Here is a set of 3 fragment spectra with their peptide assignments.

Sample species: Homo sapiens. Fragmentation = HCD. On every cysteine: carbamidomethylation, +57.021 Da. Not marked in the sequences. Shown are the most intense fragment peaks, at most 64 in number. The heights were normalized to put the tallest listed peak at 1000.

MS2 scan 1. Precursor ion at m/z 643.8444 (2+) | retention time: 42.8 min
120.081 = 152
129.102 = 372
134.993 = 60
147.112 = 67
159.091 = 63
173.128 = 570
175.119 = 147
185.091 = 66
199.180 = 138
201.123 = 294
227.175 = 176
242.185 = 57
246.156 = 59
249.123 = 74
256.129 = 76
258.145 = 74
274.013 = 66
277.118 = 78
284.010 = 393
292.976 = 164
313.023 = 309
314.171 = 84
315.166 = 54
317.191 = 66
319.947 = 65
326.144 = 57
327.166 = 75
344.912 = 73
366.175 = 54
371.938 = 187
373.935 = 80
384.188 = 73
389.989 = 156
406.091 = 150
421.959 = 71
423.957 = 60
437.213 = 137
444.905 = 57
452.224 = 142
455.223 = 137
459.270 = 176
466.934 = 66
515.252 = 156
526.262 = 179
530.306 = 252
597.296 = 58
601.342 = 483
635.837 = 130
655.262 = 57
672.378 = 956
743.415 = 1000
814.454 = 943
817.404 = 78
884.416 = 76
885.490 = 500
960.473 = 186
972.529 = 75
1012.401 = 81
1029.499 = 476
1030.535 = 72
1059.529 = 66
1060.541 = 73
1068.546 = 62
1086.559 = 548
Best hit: SLGGSAAAAAAAAAAR, 99%
Fragment ions:
743.42	y9+
672.38	y8+
814.45	y10+
173.13	a2+
1086.56	y14+
885.49	y11+
601.34	y7+
201.12	b2+
530.31	y6+
526.26	b7-H2O+
459.27	y5+
175.12	y1+
455.22	b6-H2O+
972.53	y12+
258.15	b3+
384.19	b5-H2O+
317.19	y3+
1068.55	y14-H2O+
246.16	y2+
597.30	b8-H2O+
315.17	b4+

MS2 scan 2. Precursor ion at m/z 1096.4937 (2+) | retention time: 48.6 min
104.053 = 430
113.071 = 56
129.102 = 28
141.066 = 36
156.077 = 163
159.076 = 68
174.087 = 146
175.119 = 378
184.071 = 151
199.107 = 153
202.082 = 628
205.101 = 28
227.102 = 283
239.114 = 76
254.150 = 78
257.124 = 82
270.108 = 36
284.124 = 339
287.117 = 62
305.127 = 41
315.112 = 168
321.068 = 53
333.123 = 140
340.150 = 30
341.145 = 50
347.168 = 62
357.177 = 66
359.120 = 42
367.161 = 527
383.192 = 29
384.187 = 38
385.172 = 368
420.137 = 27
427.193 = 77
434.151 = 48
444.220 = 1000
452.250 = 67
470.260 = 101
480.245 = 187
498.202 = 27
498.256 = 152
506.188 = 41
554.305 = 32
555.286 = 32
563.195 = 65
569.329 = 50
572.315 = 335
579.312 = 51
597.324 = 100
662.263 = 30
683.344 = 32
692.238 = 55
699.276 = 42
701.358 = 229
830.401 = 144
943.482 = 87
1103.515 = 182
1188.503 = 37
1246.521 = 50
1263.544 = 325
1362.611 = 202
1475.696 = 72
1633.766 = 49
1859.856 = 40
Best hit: [+43.0058]-GTMPEGTIVCCLEEKPGDR, 99%
Fragment ions:
444.22	y4+
202.08	b2+
104.05	M immonium
175.12	y1+
385.17	internal-PEGT
284.12	internal-PEG
572.32	y5+
1263.54	y10+
227.10	internal-PE
701.36	y6+
1103.52	y9+
315.11	b3-H2O+
199.11	internal-PE-CO
498.26	internal-PEGTI
184.07	b2-H2O+
174.09	a2+
830.40	y7+
333.12	b3+
597.32	internal-PEGTIV
943.48	y8+
427.19	y4-NH3+
1475.70	y12+
159.08	internal-GT
563.20	internal-CCLE
347.17	y3+
321.07	internal-CC
1246.52	y10-NH3+
1633.77	y14+
434.15	internal-CCL
699.28	b7-H2O+
305.13	a3+
1859.86	y16+
141.07	internal-GT-H2O
270.11	internal-PGD
554.31	y5-H2O+
555.29	y5-NH3+
683.34	y6-H2O+
420.14	internal-VCC

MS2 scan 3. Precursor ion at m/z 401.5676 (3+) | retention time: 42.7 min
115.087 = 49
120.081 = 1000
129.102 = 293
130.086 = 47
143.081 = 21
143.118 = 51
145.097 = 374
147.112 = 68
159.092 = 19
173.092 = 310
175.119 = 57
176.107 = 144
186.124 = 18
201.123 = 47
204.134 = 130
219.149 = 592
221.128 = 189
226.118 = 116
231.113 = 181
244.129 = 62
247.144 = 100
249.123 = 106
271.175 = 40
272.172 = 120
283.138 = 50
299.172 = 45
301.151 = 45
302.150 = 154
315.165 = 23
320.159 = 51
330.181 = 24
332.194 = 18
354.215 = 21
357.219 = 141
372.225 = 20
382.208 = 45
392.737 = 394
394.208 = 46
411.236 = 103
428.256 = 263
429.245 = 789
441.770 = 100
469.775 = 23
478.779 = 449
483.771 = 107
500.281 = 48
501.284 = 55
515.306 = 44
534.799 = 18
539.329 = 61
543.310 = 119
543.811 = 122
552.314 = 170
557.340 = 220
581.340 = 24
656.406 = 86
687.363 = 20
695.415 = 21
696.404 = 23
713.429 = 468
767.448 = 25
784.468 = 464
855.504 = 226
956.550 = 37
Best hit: VFTAAGVKPQGK, 99%
Fragment ions:
120.08	F immonium
429.25	y4+
219.15	a2+
713.43	y7+
784.47	y8+
478.78	y10++
392.74	y8++
145.10	internal-TA-CO
173.09	internal-TA
129.10	y1-H2O+
428.26	y9++
855.50	y9+
557.34	y5+
221.13	internal-FT-CO
231.11	internal-FT-H2O
552.31	y11++
302.15	internal-FTA-H2O
357.22	y7++
204.13	y2+
543.81	y11-H2O++ 13C
543.31	y11-H2O++
226.12	internal-PQ
249.12	internal-FT
411.24	y4-H2O+
247.14	b2+
656.41	y6+
147.11	y1+
244.13	internal-TAA
320.16	internal-FTA
283.14	internal-PQG
115.09	internal-AA-CO
500.28	b10++
130.09	y1-NH3+
299.17	internal-AAGV
301.15	internal-TAAG
956.55	y10+
767.45	y8-NH3+
330.18	b3-H2O+
696.40	y7-NH3+
469.78	y10-H2O++
315.17	y3-NH3+
143.08	internal-AA
354.22	internal-KPQ
332.19	y3+
186.12	y2-H2O+